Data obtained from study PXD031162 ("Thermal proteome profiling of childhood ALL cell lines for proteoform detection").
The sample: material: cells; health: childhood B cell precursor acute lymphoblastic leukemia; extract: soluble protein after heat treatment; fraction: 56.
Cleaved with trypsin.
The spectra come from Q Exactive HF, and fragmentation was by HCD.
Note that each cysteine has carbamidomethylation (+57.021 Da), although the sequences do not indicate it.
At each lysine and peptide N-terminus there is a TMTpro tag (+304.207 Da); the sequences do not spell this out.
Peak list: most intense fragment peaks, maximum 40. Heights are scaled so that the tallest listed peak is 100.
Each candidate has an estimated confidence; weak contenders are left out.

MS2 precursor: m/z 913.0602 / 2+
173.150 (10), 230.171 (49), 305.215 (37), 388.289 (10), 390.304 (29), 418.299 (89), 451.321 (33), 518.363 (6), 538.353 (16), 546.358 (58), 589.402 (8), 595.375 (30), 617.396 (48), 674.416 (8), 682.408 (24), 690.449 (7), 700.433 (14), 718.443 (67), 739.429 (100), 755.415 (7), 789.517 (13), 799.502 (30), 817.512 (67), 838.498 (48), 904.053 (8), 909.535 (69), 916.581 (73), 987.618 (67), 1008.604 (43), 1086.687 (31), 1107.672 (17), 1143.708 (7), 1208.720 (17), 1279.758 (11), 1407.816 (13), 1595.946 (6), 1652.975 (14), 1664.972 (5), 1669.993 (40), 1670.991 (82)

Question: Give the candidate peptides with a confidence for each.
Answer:
1) LQATVVAVGSGSK, 0.99

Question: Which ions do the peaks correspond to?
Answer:
451.321  y1
538.353  y2
595.375  y3
682.408  y4
739.429  y5
838.498  y6
909.535  y7
1008.604  y8
1107.672  y9
1208.720  y10
1279.758  y11
1407.816  y12
418.299  b1
546.358  b2
617.396  b3
718.443  b4
817.512  b5
916.581  b6
987.618  b7
1086.687  b8
1143.708  b9
700.433  b4-H2O
799.502  b5-H2O
390.304  a1
518.363  a2
589.402  a3
690.449  a4
789.517  a5
904.053  parent-H2O++
305.215  cleaved tag

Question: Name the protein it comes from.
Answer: 10 kDa heat shock protein, mitochondrial (HSPE1, P61604), residues 42 to 54.

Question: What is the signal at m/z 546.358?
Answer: m/z 546.358: b2, the first 2 residues (LQ), charge 1+.